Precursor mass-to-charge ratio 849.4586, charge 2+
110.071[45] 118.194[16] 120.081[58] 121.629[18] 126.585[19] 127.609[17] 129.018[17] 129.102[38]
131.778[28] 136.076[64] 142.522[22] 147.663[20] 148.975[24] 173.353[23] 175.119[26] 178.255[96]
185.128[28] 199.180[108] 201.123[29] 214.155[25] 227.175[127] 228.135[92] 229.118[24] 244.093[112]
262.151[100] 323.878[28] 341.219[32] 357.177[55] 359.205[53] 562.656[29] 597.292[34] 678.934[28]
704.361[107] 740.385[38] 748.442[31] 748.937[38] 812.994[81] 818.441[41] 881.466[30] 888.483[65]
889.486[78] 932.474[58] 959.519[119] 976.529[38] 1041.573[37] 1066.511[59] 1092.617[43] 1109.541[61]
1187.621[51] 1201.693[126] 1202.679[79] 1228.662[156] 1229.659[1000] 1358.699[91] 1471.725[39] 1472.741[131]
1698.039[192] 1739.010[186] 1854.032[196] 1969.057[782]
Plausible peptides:
  IINEPTAAAIAYGLDR[Label:13C(6)15N(4)] - 0.98
Explained intensity: 16%
Bonds covered: 8 of 15
Precursor neutral mass: 1696.903 Da
Matched peaks:
110.071[45][unassigned] 118.194[16][unassigned] 120.081[58][unassigned] 121.629[18][unassigned] 126.585[19][unassigned] 127.609[17][unassigned] 129.018[17][unassigned] 129.102[38][unassigned]
131.778[28][unassigned] 136.076[64][imm(Y)] 142.522[22][unassigned] 147.663[20][unassigned] 148.975[24][unassigned] 173.353[23][unassigned] 175.119[26][unassigned] 178.255[96][unassigned]
185.128[28][y(1)] 199.180[108][a(2)] 201.123[29][unassigned] 214.155[25][unassigned] 227.175[127][b(2)] 228.135[92][unassigned] 229.118[24][unassigned] 244.093[112][unassigned]
262.151[100][unassigned] 323.878[28][unassigned] 341.219[32][b(3)] 357.177[55][unassigned] 359.205[53][unassigned] 562.656[29][unassigned] 597.292[34][unassigned] 678.934[28][unassigned]
704.361[107][y(6)] 740.385[38][unassigned] 748.442[31][unassigned] 748.937[38][unassigned] 812.994[81][unassigned] 818.441[41][unassigned] 881.466[30][b(9)] 888.483[65][y(8)]
889.486[78][unassigned] 932.474[58][unassigned] 959.519[119][y(9)] 976.529[38][unassigned] 1041.573[37][unassigned] 1066.511[59][unassigned] 1092.617[43][unassigned] 1109.541[61][unassigned]
1187.621[51][unassigned] 1201.693[126][unassigned] 1202.679[79][unassigned] 1228.662[156][b(12)] 1229.659[1000][unassigned] 1358.699[91][unassigned] 1471.725[39][unassigned] 1472.741[131][unassigned]
1698.039[192][unassigned] 1739.010[186][unassigned] 1854.032[196][unassigned] 1969.057[782][unassigned]

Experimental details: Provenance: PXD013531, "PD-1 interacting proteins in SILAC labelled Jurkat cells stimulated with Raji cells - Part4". Sample source (organism): Homo sapiens. Conditions of this sample: strain: Jurkat T cells with heavy-labelled Raji B cells; material: PD-1-OST affinity-purified complexes from cell lysate; extract: Strep-Tactin affinity purification. Proteins were subjected to digestion with trypsin. The instrument was Orbitrap Fusion Lumos. Fragment m/z values are singly charged equivalents where a charge could be assigned, and as recorded otherwise.